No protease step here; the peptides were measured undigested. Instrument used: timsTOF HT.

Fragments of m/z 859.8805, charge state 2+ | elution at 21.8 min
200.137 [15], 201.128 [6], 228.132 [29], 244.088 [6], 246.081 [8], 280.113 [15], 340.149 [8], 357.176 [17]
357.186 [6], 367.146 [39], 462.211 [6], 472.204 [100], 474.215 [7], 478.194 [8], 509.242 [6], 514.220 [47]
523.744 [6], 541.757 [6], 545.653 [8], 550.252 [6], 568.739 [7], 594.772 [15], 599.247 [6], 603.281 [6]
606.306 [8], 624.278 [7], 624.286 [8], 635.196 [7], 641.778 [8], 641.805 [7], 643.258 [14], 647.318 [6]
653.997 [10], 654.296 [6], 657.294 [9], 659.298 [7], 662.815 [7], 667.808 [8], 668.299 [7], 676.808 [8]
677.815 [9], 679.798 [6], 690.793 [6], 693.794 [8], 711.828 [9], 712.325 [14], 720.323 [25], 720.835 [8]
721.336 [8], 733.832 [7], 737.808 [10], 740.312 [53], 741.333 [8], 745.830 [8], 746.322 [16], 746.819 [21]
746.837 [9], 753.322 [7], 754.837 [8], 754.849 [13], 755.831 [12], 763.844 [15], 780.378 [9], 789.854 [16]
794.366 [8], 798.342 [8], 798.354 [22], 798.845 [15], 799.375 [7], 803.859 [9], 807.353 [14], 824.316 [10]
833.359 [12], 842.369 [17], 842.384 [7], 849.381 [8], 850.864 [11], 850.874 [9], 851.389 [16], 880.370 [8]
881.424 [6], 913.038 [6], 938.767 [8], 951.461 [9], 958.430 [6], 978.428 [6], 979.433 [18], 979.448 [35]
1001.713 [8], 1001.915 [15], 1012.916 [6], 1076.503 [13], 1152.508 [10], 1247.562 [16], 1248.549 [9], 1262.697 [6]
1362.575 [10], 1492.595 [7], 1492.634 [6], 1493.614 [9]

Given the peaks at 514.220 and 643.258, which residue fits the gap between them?
The interval measures 129.038 and matches glutamate (E), residue mass 129.043.

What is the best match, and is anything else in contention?
NIEDPSSHVPEFSSSS, firm

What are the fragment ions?
a2+ at 200.137; b2+ at 228.132; y3+ at 280.113; b3-NH3+ at 340.149; b3+ at 357.176; y4+ at 367.146; b4+ at 472.204; y5+ at 514.220; b11-NH3++ at 594.772; b11++ at 603.281; y12++ at 624.278; y6+ at 643.258; b12-H2O++ at 667.808; b12-NH3++ at 668.299; b12++ at 676.808; b13++ at 720.323; y7+ at 740.312; y14++ at 746.322; y14++ 13C at 746.819; b14-H2O++ at 754.837; b14++ at 763.844; b15-H2O++ at 798.354; b15-NH3++ at 798.845; b15++ at 807.353; parent-H2O++ at 850.874; b8+ at 880.370; y9-H2O+ at 958.430; b9+ at 979.448; b10+ at 1076.503; y12+ at 1247.562; y13+ at 1362.575

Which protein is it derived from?
Fibrinogen alpha chain (Fga, E9PV24), residues 495 to 510 (not unique: other genes encoding it, 1).